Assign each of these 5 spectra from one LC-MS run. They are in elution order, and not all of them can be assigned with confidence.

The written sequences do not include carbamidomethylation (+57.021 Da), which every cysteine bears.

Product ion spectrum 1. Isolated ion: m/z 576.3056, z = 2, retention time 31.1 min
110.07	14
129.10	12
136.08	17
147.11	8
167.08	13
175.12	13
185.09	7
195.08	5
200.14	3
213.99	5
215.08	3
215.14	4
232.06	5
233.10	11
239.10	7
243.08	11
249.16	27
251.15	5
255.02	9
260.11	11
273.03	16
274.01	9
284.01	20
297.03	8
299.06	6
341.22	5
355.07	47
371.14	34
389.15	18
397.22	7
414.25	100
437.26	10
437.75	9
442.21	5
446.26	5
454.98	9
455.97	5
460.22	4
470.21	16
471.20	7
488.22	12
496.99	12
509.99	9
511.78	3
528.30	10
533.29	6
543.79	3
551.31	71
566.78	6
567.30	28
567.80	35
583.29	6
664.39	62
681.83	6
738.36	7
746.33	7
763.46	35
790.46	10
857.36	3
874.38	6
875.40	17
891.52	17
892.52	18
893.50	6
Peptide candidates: {"Q[Deamidated]MQVLHPAAR": "high"}
Intensity explained: 60% | Bonds covered: 7 of 9 | Protein's organism: Homo sapiens
Peak identities: {"414.25": "y4+", "551.31": "y5+", "664.39": "y6+", "567.80": "parent-H2O++ iso1", "763.46": "y7+", "371.14": "b3-H2O+", "567.30": "parent-H2O++", "389.15": "b3+", "892.52": "y8+ iso1", "891.52": "y8+", "470.21": "b4-H2O+", "110.07": "immonium H", "175.12": "y1+", "488.22": "b4+", "243.08": "b2-H2O+", "260.11": "int. MQ", "233.10": "a2+", "437.75": "y8-NH3++", "738.36": "b6+", "397.22": "y4-NH3+", "583.29": "b5-H2O+", "341.22": "int. QVL", "446.26": "y8++", "251.15": "int. LH", "511.78": "y9++"}

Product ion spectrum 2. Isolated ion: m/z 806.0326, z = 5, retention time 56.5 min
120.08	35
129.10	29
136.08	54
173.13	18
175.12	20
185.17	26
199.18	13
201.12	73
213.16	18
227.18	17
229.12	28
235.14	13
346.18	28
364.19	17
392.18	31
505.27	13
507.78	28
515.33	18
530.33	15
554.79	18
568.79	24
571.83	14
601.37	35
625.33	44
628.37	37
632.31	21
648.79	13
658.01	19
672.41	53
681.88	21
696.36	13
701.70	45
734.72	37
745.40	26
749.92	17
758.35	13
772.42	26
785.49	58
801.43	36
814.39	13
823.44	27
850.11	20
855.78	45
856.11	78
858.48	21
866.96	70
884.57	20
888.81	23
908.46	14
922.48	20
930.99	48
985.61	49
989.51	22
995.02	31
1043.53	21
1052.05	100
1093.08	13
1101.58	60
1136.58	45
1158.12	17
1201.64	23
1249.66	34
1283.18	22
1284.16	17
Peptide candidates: {"DLYIKNGQGFILVYSLVNQQSFQDIKPMRDQIVR": "high"}
Intensity explained: 72% | Bonds covered: 22 of 33 | Protein's organism: Homo sapiens
Peak identities: {"1052.05": "y17++", "856.11": "y21+++ iso1", "201.12": "a2+", "866.96": "y14++", "1101.58": "y18++", "136.08": "immonium Y", "930.99": "y15++", "701.70": "y17+++", "855.78": "y21+++", "1136.58": "b10+", "625.33": "b11++", "628.37": "y10++", "734.72": "y18+++", "801.43": "y20+++", "120.08": "immonium F", "1249.66": "b11+", "392.18": "b3+", "995.02": "y16++", "507.78": "y8++", "229.12": "b2+", "823.44": "y13++", "185.17": "int. LV-CO", "772.42": "y19+++", "568.79": "b10++", "888.81": "y22+++", "1201.64": "y20++", "1283.18": "y21++", "989.51": "b9+", "1043.53": "y17-NH3++", "681.88": "b12++", "922.48": "y15-NH3++", "175.12": "y1+", "515.33": "y4+", "213.16": "int. LV", "1158.12": "y19++", "227.18": "int. IL", "364.19": "a3+", "749.92": "y12++", "571.83": "y9++", "505.27": "b4+", "199.18": "int. IL-CO"}

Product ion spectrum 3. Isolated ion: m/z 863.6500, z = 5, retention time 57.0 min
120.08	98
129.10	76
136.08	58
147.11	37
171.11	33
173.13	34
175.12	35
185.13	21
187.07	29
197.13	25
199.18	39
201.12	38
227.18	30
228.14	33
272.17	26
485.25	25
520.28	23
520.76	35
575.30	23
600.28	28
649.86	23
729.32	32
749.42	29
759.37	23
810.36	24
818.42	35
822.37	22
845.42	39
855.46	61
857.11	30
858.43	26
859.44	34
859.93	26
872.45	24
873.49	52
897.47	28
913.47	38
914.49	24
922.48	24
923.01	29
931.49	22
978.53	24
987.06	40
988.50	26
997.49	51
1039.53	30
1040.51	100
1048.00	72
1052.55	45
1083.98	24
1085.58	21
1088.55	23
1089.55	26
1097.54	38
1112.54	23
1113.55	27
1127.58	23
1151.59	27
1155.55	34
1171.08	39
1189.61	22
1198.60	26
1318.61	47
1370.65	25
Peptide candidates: {"EYKVVVLGSGGVGKSALTVQFVTGTFIEKYDPTIEDFYR isolated at M+1": "fairly high"}
Intensity explained: 46% | Bonds covered: 13 of 38
Peak identities: {"1040.51": "y8+", "120.08": "immonium F", "1048.00": "y17++", "136.08": "immonium Y", "873.49": "b18++", "997.49": "y16++", "1318.61": "y10+", "987.06": "b20++", "1171.08": "y19++", "201.12": "int. TV", "1097.54": "y18++", "175.12": "y1+", "520.76": "y8++", "1155.55": "y9+", "173.13": "int. TV-CO", "171.11": "int. LG", "228.14": "int. VQ", "729.32": "y5+", "600.28": "y4+", "485.25": "y3+", "978.53": "b20-NH3++", "520.28": "b4+", "1088.55": "y18-H2O++", "185.13": "int. AL"}

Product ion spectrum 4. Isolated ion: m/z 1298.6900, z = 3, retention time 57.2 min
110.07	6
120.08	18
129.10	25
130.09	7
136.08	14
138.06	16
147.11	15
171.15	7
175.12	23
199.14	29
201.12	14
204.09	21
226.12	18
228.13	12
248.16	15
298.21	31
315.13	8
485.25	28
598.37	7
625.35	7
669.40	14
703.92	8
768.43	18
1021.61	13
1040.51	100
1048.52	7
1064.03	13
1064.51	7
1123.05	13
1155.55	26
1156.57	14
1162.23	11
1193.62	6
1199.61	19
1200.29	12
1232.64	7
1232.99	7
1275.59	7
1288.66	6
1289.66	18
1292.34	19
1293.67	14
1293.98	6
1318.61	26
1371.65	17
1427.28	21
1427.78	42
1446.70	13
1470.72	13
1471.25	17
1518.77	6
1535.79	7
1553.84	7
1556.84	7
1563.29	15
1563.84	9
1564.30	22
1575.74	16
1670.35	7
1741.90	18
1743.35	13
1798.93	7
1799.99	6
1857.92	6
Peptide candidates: {"VVVLGSGGVGKSALTVQFVTGTFIEKYDPTIEDFYR isolated at M+1": "medium", "VVVLGSGGVGKSALTVQ[Deamidated]FVTGTFIEKYDPTIEDFYR": "very low"}
A deamidated peptide is hard to tell from a heavier isotope of the unmodified one.
Peak identities under the best match: {"1040.51": "y8+", "1427.78": "b28++ iso1", "298.21": "b3+", "199.14": "b2+", "485.25": "y3+", "1155.55": "y9+", "1318.61": "y10+", "175.12": "y1+", "1427.28": "b28++", "1292.34": "parent-H2O+++", "120.08": "immonium F", "1741.90": "y32++", "768.43": "b17-NH3++", "1575.74": "y12+", "1563.29": "y27++", "201.12": "int. TV", "669.40": "b8+", "136.08": "immonium Y", "1470.72": "y25++", "1446.70": "y11+", "228.13": "int. VQ", "703.92": "b16-H2O++", "171.15": "a2+"}

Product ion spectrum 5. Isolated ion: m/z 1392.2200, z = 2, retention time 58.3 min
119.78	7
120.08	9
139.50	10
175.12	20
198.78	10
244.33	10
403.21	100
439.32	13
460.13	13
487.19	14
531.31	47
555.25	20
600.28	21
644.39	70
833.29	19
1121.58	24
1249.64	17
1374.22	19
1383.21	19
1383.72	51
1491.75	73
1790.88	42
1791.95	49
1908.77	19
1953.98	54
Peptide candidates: {"N[Deamidated]GQGFILVYSLVNQQSFQDIKPMR": "low", "NGQGFILVYSLVNQQSFQDIKPMR isolated at M+1": "very low", "NGQ[Deamidated]GFILVYSLVNQQSFQDIKPMR": "very low"}
Peak identities under the best match: {"403.21": "y3+", "1491.75": "y12+", "644.39": "y5+", "1953.98": "y16+", "1383.72": "parent-NH3++", "531.31": "y4+", "1121.58": "y9+", "600.28": "b6-H2O+", "175.12": "y1+", "1383.21": "parent-H2O++", "1249.64": "y10+", "487.19": "b5-H2O+", "120.08": "immonium F"}

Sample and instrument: The sample is from Homo sapiens. Digest: trypsin. These are HCD spectra.